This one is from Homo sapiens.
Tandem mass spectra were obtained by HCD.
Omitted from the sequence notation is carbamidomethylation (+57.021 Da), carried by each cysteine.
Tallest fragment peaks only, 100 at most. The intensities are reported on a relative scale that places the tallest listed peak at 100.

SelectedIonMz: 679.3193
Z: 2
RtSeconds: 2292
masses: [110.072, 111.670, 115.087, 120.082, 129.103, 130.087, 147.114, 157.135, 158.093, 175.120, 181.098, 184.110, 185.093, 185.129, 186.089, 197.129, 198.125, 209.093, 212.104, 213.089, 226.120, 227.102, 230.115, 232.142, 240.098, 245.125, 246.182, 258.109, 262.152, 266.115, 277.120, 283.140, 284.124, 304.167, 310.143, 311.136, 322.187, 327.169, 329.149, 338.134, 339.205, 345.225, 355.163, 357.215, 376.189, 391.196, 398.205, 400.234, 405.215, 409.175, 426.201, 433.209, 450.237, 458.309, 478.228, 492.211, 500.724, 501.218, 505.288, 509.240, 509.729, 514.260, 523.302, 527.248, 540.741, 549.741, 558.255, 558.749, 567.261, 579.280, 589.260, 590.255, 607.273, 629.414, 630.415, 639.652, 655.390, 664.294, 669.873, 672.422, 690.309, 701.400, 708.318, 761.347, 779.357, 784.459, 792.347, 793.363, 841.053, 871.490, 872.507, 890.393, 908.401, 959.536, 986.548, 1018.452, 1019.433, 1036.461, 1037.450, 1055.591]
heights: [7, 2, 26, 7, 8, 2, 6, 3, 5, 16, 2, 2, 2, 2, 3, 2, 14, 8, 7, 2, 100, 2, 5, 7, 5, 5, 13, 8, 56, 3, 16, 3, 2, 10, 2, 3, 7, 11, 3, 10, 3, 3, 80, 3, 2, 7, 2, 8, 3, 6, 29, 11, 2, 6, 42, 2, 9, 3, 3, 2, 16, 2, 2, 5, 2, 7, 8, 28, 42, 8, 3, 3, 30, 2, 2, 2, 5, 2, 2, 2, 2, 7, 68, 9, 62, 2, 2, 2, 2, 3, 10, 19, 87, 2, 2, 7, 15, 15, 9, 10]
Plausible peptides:
1) [Gln->pyro-Glu]-QLPQEATESESR (0.99)
Elemental formula: C55H88N16O24
Theoretical neutral mass: 1356.6157 Da
Error: +6.1 ppm
Bonds covered: 10 of 11
Species: Homo sapiens
Precursor neutral mass: 1356.624 Da
Residues the ladder does not order: Q1-L2
Annotated peaks: 226.120 PQ internal; 908.401 y(8); 355.163 PQE internal; 708.318 y(6); 779.357 y(7); 262.152 y(2); 567.261 y(10)^2; 478.228 y(4); 607.273 y(5); 426.201 PQEA internal; 558.749 y(10)-17^2; 890.393 y(8)-18; 175.120 y(1); 509.729 y(9)-18^2; 1019.433 y(9)-17; 1036.461 y(9); 198.125 PQ-28 internal; 433.209 b(4)-17; 304.167 b(3)-18; 761.347 y(7)-18; 579.280 b(5); 558.255 y(10)-18^2; 258.109 QE internal; 391.196 y(3); 1018.452 y(9)-18; 240.098 QE-18 internal; 158.093 y(1)-17; 245.125 y(2)-17; 230.115 QE-28 internal; 527.248 PQEAT internal; 339.205 LPQ internal; 311.136 QEA-18 internal; 329.149 QEA internal; 589.260 y(5)-18; 450.237 b(4); 197.129 a(2); 690.309 y(6)-18